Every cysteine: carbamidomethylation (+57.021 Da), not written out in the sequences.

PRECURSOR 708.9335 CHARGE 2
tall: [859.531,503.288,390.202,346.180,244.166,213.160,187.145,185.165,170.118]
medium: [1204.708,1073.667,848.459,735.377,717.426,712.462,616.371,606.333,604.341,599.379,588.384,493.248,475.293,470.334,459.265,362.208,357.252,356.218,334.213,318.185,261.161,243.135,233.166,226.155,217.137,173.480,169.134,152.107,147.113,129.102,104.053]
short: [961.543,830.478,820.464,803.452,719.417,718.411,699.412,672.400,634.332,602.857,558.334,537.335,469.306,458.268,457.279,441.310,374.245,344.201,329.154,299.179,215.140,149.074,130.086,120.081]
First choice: VLMK(+86.04)FLELLPK (fairly confident, 90%)
Monoisotopic mass: 1415.8462 Da | Intensity explained: 74% | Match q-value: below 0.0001 | Taxon: Mus musculus | Order taken from the database: V1-L2
Fragment assignments:
104.05 → imm(M)
120.08 → imm(F)
129.10 → y1-H2O+
130.09 → y1-NH3+
147.11 → y1+
185.17 → a2+
213.16 → b2+
215.14 → int LE-CO
226.16 → y2-H2O+
233.17 → int FL-CO
243.14 → int LE
244.17 → y2+
261.16 → int FL
318.19 → int MK(+86.04)-CO
334.21 → int K(+86.04)F-CO
344.20 → b3+
346.18 → int MK(+86.04)
356.22 → int LEL
357.25 → y3+
362.21 → int K(+86.04)F
390.20 → int FLE
459.27 → int LMK(+86.04)
469.31 → int LELL
470.33 → y4+
475.29 → int K(+86.04)FL
493.25 → int MK(+86.04)F
503.29 → int FLEL
537.34 → y8++
558.33 → b4+
599.38 → y5+
602.86 → y9++
606.33 → int LMK(+86.04)F
712.46 → y6+
859.53 → y7+
1073.67 → y8+
1204.71 → y9+

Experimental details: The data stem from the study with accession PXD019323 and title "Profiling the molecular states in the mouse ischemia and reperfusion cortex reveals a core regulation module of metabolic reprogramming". Source species: Mus musculus. Enzyme used for proteolysis: trypsin. Recorded with HCD fragmentation (instrument: Q Exactive Plus).